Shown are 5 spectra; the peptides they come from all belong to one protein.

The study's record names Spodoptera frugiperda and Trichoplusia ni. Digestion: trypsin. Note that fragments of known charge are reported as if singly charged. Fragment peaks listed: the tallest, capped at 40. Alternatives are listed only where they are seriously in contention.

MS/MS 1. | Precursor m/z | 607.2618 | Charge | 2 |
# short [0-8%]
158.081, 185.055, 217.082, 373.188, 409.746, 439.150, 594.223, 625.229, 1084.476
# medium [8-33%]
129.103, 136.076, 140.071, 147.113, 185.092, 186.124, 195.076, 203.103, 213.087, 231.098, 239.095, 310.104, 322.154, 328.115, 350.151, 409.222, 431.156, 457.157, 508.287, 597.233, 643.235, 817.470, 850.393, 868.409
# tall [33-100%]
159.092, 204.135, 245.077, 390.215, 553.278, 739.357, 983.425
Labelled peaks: 147.11 = y1, 204.14 = y2, 390.22 = y3, 553.28 = y4, 739.36 = y5, 868.41 = y6, 983.43 = y7, 1084.48 = y8, 231.10 = b2, 129.10 = y1-18, 186.12 = y2-18, 373.19 = y3-17, 850.39 = y6-18, 213.09 = b2-18, 328.12 = b3-18, 457.16 = b4-18, 643.24 = b5-18, 203.10 = a2, 217.08 = int(TD), 245.08 = int(DE), 322.15 = int(WY-28), 350.15 = int(WY), 431.16 = int(DEW), 594.22 = int(DEWY), 136.08 = Y immonium, 159.09 = W immonium
Putative peptide: ETDEWYWGK
Probability correct: 0.99
Next best: none close

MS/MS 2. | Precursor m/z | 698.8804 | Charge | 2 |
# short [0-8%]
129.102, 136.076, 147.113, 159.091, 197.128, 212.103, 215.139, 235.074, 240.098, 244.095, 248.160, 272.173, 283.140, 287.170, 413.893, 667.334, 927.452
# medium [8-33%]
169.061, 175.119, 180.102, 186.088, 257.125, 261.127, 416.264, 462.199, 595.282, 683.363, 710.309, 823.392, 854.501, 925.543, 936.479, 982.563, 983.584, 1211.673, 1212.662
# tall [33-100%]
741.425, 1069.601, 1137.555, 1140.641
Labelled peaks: 175.12 = y1, 416.26 = y3, 741.43 = y6, 854.50 = y7, 925.54 = y8, 982.56 = y9, 1069.60 = y10, 1140.64 = y11, 1211.67 = y12, 186.09 = b2, 257.13 = b3, 169.06 = b2-17, 240.10 = b3-17
Putative peptide: GQAASGALPLDQLR
Probability correct: 0.99
Next best: none close

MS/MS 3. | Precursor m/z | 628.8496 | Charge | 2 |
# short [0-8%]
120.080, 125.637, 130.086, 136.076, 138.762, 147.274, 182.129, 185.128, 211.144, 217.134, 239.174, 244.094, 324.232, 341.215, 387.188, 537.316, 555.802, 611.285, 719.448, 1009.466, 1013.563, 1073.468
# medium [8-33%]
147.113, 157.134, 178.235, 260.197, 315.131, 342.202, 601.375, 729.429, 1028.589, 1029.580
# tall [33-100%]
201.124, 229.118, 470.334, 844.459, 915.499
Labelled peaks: 147.11 = y1, 260.20 = y2, 470.33 = y4, 601.38 = y5, 729.43 = y6, 844.46 = y7, 915.50 = y8, 1028.59 = y9, 229.12 = b2, 342.20 = b3, 130.09 = y1-17, 201.12 = a2, 157.13 = int(IA-28), 185.13 = int(IA), 211.14 = int(PL), 244.09 = int(DQ), 315.13 = int(ADQ)
Putative peptide: DLIADQMPLLK
Probability correct: 0.99
Next best: none close

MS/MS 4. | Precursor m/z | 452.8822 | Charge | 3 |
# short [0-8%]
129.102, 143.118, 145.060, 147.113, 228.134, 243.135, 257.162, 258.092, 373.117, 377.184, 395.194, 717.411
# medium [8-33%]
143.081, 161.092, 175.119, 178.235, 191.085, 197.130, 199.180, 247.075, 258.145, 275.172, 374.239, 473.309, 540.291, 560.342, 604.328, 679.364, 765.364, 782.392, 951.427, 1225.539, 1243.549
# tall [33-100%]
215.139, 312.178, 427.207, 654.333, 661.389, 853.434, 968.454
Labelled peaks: 175.12 = y1, 312.18 = y2, 427.21 = y3, 540.29 = y4, 654.33 = y5, 782.39 = y6, 853.43 = y7, 968.45 = y8, 1243.55 = y11, 258.15 = b3, 765.36 = y6-17, 951.43 = y8-17, 1225.54 = y11-18, 143.12 = a2, 145.06 = int(GS), 228.13 = int(NI), 247.08 = int(MD)
Putative peptide: IGSMDAQNIDHR
Probability correct: 0.99
Next best: none close

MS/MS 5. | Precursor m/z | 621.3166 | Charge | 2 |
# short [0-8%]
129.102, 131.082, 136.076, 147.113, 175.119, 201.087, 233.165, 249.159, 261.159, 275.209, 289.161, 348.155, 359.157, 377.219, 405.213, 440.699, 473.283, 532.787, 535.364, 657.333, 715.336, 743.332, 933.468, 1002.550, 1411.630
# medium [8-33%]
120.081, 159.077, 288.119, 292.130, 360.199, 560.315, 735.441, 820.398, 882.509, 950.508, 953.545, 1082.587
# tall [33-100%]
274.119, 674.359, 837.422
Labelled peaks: 175.12 = y1, 289.16 = y2, 360.20 = y3, 473.28 = y4, 560.32 = y5, 674.36 = y6, 837.42 = y7, 950.51 = y8, 292.13 = b3, 405.21 = b4, 657.33 = y6-17, 820.40 = y7-17, 274.12 = b3-18, 377.22 = a4, 233.17 = int(FL-28), 261.16 = int(FL), 120.08 = F immonium, 136.08 = Y immonium
Putative peptide: GSFLYNSIANR
Probability correct: 0.99
Next best: none close

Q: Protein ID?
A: Dedicator of cytokinesis protein 1 isoform X1 (LOC113495489, A0A7E5VP45, Trichoplusia ni).